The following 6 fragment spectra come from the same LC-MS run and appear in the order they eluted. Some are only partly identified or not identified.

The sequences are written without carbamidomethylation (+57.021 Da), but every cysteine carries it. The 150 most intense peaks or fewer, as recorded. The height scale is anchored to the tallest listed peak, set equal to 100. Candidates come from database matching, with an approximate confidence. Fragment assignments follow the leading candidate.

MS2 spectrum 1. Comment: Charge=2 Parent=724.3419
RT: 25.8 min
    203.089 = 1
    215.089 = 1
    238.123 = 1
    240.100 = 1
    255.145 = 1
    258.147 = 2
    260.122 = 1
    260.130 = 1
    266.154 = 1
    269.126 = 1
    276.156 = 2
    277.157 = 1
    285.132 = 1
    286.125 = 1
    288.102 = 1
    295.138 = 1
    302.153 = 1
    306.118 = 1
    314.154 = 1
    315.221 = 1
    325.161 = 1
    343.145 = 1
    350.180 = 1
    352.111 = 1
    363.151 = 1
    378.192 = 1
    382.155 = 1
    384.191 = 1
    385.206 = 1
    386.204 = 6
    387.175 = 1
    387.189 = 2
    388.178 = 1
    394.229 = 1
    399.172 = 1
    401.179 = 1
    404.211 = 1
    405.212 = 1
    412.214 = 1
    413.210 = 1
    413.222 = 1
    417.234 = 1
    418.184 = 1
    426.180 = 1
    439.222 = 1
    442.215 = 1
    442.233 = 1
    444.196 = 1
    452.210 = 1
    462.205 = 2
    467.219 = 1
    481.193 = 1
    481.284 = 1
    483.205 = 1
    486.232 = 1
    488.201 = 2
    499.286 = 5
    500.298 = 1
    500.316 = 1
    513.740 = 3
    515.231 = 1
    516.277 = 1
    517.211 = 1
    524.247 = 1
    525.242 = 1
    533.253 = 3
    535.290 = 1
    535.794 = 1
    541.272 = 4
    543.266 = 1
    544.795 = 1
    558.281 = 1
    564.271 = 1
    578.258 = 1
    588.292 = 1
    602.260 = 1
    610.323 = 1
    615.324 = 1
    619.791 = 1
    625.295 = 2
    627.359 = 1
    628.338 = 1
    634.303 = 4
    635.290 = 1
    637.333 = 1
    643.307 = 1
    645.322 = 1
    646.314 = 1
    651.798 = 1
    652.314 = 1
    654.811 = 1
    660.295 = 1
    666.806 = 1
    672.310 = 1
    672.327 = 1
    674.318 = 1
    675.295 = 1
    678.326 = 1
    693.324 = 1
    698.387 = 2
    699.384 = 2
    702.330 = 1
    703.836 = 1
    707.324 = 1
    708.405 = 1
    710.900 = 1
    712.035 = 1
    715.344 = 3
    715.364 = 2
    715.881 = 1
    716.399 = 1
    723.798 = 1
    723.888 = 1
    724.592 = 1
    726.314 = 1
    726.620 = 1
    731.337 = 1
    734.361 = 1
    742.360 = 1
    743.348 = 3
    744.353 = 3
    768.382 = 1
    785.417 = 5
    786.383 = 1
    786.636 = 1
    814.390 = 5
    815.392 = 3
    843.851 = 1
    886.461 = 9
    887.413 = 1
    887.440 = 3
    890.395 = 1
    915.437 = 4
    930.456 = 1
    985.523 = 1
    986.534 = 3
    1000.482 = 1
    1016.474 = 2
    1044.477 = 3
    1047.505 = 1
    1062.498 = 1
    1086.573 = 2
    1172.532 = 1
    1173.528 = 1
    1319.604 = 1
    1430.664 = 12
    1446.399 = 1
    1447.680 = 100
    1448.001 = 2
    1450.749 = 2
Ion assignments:
- 276.156: y2
- 404.211: y3
- 533.253: y4
- 634.303: y5
- 413.210: b3
- 541.272: b4
- 672.310: b5
- 743.348: b6
- 814.390: b7
- 915.437: b8
- 1044.477: b9
- 1172.532: b10
- 258.147: y2-H2O
- 386.204: y3-H2O
- 387.189: y3-NH3
- 890.395: y8-NH3
- 524.247: b4-NH3
- 726.314: b6-NH3
- 513.740: b9-H2O^2+
- 578.258: b10-NH3^2+
- 887.440: a8
- 715.344: precursor-H2O^2+
- 1447.680: precursor
- 488.201: internal TEQE
- 744.353: b6 M+1
- 815.392: b7 M+1
First choice: (+27.99)-IRDQMAATEQEK - 0.80
Observed mass: 1446.669 Da

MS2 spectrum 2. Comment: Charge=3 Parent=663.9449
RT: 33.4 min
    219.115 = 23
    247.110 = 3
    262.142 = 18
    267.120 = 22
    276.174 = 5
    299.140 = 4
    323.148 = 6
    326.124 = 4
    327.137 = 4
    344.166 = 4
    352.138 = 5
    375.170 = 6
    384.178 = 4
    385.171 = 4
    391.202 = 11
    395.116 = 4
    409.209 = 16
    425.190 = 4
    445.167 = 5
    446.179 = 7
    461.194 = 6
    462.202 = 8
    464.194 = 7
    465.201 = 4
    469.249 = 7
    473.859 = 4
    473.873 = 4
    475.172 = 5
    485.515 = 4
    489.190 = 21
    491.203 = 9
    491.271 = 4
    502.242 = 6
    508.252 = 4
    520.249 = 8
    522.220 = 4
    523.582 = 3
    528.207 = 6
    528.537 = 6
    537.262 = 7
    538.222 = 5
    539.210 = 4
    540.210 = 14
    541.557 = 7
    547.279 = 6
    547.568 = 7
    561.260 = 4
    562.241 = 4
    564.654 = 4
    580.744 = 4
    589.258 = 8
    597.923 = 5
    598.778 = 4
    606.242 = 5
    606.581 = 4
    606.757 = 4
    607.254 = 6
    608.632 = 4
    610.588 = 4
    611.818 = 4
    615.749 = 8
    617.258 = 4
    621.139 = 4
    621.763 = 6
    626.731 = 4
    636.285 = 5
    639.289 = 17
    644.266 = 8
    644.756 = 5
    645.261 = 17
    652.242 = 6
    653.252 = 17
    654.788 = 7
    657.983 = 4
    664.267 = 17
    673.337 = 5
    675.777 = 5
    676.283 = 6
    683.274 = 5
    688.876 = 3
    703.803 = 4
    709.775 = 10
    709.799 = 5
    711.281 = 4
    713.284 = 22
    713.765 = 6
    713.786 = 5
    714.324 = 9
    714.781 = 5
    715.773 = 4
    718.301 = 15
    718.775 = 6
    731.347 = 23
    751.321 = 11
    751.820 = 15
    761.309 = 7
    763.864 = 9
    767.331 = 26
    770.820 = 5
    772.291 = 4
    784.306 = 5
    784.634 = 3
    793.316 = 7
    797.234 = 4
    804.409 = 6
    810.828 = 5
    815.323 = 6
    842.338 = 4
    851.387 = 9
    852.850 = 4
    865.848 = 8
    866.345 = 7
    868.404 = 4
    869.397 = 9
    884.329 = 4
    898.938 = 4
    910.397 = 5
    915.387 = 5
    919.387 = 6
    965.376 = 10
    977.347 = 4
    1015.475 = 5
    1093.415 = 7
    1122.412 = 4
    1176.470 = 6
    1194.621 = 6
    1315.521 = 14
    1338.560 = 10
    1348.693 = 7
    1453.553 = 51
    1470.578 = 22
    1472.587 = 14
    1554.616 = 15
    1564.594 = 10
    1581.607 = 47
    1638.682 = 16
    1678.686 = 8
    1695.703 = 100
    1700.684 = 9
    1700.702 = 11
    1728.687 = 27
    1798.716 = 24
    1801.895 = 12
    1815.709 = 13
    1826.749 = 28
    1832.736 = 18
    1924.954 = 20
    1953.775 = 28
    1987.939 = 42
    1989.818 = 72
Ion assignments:
- 262.142: y2
- 409.209: y3
- 537.262: y4
- 731.347: y6
- 868.404: y7
- 1015.475: y8
- 1338.560: y10
- 751.321: y11^2+
- 1638.682: y12
- 1695.703: y13
- 1826.749: y14
- 352.138: b3
- 489.190: b4
- 652.242: b5
- 815.323: b6
- 1122.412: b8
- 1453.553: b11
- 1581.607: b12
- 1728.687: b13
- 391.202: y3-H2O
- 520.249: y4-NH3
- 714.324: y6-NH3
- 851.387: y7-NH3
- 810.828: y12-H2O^2+
- 1678.686: y13-NH3
- 1564.594: b12-NH3
- 267.120: a2
- 461.194: a4
- 1700.684: a13
- 1989.818: precursor
- 323.148: internal GHQ
- 326.124: internal MGH
- 445.167: internal CFH
- 464.194: internal HYY
- 465.201: internal HYY M+1
- 751.820: y11^2+ M+1
First choice: YMGHYYCFHGHQFS(+27.99)K - 0.90
Precursor error: +2.1 ppm; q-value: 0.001; Observed mass: 1988.813 Da

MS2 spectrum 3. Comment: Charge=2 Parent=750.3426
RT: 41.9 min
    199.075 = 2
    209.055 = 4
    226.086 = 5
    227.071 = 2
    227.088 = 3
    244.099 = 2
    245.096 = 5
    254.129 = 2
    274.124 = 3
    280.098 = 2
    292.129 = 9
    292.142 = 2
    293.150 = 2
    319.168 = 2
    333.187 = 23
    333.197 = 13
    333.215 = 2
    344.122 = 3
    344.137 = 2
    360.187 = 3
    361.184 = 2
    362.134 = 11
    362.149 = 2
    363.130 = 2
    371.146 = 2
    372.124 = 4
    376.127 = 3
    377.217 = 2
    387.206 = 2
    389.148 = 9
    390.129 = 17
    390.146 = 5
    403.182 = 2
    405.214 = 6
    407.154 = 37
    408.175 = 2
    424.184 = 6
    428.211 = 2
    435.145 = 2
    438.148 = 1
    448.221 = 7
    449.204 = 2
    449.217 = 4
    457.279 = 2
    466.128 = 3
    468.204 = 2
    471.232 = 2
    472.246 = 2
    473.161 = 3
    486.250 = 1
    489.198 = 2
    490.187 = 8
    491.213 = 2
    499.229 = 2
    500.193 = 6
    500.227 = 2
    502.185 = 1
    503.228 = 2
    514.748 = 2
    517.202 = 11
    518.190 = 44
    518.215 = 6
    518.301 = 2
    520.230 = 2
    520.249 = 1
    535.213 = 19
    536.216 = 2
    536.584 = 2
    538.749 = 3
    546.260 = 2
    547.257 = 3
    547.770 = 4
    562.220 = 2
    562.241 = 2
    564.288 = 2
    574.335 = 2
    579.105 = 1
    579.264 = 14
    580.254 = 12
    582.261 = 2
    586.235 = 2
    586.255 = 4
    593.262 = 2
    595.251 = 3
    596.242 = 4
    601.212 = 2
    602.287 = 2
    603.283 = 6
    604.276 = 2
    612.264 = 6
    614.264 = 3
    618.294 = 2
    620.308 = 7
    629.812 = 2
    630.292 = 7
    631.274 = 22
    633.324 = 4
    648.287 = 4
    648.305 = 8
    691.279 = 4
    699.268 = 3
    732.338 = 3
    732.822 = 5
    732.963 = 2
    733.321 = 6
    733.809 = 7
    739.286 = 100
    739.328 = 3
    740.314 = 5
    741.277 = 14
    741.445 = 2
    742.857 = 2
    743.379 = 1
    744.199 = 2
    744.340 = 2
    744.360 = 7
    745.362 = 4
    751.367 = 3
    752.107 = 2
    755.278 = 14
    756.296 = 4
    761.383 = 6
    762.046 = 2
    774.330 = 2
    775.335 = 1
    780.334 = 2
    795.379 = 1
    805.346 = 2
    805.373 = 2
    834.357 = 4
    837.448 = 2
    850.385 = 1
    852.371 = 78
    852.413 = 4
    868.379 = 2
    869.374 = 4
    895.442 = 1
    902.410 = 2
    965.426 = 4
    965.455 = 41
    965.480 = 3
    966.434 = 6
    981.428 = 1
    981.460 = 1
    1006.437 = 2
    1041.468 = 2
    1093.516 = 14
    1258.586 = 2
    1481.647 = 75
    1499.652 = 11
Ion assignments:
- 333.187: y3
- 448.221: y4
- 579.264: y5
- 739.286: y6
- 852.371: y7
- 965.455: y8
- 535.213: b4
- 648.305: b5
- 761.383: b6
- 562.220: y5-NH3
- 834.357: y7-H2O
- 538.749: y9-H2O^2+
- 226.086: b2-NH3
- 389.148: b3-NH3
- 517.202: b4-H2O
- 518.190: b4-NH3
- 630.292: b5-H2O
- 631.274: b5-NH3
- 743.379: b6-H2O
- 744.360: b6-NH3
- 620.308: a5
- 274.124: internal LC
- 387.206: internal LLC
- 407.154: internal NYE
- 536.216: b4 M+1
- 745.362: b6-NH3 M+1
First choice: QNYELLCMDGSR(+14.02) - 0.75; QNYELLCMD(+14.02)GSR - 0.10
Observed mass: 1498.671 Da

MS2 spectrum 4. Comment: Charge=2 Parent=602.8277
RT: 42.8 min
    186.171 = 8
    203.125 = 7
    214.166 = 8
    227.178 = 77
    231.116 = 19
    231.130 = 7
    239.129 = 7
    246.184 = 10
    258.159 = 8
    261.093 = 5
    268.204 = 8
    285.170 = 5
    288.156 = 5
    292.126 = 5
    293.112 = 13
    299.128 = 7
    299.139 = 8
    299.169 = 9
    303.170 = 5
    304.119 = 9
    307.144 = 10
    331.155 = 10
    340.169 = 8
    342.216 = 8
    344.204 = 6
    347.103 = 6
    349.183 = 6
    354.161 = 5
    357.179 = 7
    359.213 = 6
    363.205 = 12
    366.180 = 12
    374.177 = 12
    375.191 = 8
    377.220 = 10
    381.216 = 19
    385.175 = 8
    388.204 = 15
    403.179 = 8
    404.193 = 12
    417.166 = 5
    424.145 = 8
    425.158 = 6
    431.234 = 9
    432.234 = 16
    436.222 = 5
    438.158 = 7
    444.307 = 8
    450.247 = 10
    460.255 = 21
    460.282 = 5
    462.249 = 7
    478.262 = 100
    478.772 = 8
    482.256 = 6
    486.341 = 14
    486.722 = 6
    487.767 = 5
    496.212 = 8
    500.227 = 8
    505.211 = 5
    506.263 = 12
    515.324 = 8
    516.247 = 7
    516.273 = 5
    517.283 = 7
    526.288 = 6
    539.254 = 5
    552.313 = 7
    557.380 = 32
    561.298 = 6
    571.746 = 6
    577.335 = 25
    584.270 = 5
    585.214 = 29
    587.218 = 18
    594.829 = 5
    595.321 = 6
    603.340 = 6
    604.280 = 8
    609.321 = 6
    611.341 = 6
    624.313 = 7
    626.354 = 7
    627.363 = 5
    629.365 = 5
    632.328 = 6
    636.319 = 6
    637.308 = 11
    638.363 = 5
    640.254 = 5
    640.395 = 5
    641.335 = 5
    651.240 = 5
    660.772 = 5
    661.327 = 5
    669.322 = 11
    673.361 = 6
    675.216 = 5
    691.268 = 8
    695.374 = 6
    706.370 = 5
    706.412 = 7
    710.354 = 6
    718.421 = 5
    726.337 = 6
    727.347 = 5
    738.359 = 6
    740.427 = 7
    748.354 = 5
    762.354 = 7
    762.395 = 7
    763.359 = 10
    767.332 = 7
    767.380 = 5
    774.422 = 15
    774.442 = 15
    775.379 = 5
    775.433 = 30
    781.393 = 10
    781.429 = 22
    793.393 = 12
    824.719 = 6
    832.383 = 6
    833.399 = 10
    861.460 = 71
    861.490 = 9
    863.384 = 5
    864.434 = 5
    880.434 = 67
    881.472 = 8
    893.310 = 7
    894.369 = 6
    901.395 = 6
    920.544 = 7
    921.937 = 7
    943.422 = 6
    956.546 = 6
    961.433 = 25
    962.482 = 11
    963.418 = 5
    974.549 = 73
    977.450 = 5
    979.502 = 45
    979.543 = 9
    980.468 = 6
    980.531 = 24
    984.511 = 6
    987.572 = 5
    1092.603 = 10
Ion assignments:
- 246.184: y2
- 762.395: y7
- 861.460: y8
- 431.234: y8^2+
- 974.549: y9
- 487.767: y9^2+
- 231.116: b2
- 344.204: b3
- 956.546: y9-H2O
- 478.772: y9-H2O^2+
- 595.321: b6-H2O
- 203.125: a2
First choice: VMLVT(-18.01)SMNTVK - 0.10; VMLVTSMNT(-18.01)VK - 0.10; VMLVTS(-18.01)MNTVK - 0.05
Observed mass: 1203.641 Da

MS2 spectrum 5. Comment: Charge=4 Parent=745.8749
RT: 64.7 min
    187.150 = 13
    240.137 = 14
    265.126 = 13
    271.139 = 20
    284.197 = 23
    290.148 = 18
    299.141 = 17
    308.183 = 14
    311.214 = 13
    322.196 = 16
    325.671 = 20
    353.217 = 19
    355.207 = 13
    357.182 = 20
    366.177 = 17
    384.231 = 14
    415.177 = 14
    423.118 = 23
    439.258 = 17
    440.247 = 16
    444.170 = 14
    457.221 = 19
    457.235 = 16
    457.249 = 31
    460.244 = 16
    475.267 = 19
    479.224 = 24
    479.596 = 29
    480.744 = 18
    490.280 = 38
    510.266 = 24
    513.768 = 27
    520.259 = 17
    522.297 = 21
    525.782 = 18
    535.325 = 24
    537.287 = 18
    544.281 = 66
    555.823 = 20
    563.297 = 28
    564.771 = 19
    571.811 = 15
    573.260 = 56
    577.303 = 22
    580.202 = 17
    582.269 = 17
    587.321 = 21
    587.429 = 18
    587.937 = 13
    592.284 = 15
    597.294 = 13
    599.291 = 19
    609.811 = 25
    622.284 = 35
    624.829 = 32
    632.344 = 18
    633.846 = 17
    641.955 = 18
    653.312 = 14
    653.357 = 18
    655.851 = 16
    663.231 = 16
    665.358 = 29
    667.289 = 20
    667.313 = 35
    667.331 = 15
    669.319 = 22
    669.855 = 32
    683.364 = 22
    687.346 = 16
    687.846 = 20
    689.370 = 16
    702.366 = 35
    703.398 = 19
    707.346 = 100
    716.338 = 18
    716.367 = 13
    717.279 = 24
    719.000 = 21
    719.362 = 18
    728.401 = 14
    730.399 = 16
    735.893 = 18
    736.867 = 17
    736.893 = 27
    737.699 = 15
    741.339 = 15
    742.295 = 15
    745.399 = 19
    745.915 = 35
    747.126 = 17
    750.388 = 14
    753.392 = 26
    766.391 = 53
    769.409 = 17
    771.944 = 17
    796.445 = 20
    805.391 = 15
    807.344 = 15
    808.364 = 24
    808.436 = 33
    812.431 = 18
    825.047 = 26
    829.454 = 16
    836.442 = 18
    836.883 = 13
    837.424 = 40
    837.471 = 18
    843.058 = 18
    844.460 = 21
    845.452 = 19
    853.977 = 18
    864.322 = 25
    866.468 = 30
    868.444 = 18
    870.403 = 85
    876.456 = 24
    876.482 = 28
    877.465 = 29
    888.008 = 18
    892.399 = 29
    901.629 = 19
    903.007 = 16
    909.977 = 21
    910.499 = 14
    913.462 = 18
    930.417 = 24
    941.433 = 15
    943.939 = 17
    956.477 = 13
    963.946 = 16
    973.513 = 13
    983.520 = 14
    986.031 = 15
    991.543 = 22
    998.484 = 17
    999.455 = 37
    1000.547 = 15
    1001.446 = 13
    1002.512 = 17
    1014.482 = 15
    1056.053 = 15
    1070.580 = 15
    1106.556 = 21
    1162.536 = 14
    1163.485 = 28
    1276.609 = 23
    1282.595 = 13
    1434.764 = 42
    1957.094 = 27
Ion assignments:
- 457.249: y4
- 544.281: y5
- 707.346: y6
- 870.403: y7
- 999.455: y8
- 1162.536: y9
- 633.846: b11^2+
- 1434.764: b13
- 753.392: b14^2+
- 991.543: b18^2+
- 1056.053: b19^2+
- 573.260: y9-NH3^2+
- 837.424: b7-H2O
- 624.829: b11-H2O^2+
- 844.460: b16-H2O^2+
- 284.197: internal GLL
- 440.247: internal PAAVT
First choice: MHKMLN(+0.98)VGLLQPAAVTIYEYYSPNAR - 0.45; MHKMLNVGLLQ(+0.98)PAAVTIYEYYSPNAR - 0.35
Observed mass: 2979.470 Da

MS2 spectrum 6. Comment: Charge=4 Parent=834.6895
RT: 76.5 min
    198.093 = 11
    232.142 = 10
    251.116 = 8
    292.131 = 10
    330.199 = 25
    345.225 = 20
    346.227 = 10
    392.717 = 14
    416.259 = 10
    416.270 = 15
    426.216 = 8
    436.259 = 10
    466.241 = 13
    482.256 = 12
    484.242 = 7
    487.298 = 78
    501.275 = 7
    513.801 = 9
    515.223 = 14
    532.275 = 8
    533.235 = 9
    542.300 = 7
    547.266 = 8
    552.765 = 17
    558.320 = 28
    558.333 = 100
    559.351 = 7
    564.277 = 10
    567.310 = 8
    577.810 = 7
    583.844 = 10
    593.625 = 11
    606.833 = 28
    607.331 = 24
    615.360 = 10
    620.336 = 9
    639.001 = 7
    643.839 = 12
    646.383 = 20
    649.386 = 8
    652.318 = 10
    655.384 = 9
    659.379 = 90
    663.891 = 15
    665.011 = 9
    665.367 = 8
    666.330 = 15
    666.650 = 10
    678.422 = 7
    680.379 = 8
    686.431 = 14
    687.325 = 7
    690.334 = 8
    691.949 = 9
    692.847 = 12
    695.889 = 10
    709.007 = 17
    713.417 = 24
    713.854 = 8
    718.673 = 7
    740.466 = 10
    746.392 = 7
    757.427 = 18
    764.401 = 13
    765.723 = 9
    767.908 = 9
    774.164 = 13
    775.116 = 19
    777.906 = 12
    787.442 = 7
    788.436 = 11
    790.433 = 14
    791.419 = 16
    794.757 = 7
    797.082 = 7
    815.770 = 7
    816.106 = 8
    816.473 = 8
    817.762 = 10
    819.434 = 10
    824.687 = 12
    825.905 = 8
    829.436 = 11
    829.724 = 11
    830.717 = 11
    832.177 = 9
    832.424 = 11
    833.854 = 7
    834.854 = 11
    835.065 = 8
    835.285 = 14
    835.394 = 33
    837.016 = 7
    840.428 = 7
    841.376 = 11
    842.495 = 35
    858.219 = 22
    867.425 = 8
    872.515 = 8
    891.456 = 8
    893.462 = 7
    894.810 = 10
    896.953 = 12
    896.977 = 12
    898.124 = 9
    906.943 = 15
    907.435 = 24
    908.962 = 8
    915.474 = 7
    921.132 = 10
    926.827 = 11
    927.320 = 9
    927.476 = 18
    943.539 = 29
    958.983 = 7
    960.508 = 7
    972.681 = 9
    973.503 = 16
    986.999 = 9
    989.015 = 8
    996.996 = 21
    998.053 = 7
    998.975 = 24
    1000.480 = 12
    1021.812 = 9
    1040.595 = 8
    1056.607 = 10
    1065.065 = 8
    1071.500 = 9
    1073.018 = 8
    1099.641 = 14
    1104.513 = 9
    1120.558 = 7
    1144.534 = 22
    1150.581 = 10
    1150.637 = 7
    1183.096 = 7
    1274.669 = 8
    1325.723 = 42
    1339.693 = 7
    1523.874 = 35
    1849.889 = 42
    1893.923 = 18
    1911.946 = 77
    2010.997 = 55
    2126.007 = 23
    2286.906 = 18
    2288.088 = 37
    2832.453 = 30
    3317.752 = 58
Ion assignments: nothing assigned
First choice: no confident match
Observed mass: 3334.729 Da

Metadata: The sample: extract: PBS wash with protease inhibitors. Cleavage enzyme: trypsin. These spectra were measured on timsTOF Pro.